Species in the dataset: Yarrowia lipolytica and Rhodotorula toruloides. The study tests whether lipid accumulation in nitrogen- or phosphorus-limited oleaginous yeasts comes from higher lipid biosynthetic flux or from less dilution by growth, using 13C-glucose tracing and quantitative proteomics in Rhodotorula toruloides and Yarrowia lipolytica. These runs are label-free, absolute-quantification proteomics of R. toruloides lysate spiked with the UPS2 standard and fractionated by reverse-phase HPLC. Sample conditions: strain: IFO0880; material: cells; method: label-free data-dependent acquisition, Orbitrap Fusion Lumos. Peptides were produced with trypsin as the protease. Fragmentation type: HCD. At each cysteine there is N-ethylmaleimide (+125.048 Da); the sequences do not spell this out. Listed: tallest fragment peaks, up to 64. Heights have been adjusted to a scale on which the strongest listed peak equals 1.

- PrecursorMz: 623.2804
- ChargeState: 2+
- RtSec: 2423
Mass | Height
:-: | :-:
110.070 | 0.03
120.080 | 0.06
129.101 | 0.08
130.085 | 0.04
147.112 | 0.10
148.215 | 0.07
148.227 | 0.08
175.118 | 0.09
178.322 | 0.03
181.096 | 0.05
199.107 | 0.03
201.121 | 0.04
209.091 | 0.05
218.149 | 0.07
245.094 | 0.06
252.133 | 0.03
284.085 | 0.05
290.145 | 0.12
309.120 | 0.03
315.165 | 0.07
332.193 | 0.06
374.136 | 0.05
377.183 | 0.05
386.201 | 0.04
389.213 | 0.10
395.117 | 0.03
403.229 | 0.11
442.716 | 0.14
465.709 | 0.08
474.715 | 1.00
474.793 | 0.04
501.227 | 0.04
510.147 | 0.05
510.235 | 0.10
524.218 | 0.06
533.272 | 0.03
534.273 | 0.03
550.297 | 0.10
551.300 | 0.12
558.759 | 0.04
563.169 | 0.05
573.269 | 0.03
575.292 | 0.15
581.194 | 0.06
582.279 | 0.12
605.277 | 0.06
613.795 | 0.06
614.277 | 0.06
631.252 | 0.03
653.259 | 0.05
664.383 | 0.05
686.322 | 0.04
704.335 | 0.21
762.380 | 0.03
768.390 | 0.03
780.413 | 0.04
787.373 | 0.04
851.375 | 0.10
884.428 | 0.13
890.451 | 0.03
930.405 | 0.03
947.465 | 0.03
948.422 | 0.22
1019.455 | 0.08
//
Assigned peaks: 175.118 y1, 199.107 a2, 209.091 b2-H2O, 245.094 internal PM[+15.9949], 290.145 y2, 374.136 internal PM[+15.9949]E, 377.183 b4-H2O, 389.213 y3, 442.716 y7-CH4SO^2, 465.709 y7-H2O^2, 474.715 y7^2, 501.227 y8-H2O^2, 510.235 y8^2, 524.218 b5-H2O, 558.759 y9^2, 575.292 y4, 614.277 p-H2O^2, 653.259 b6-H2O, 686.322 y5-H2O, 704.335 y5, 787.373 y6-CH4SO, 851.375 y6, 884.428 y7-CH4SO, 930.405 y7-H2O, 948.422 y7, 1019.455 y8
Potential peptides:
1. EPAPM[+15.9949]EWVDR (99%)
Modified residues: oxidation on M5; Monoisotopic mass: 1244.5496 Da; Explained intensity: 60%; Bond coverage: 9 of 9; Observed mass: 1244.546 Da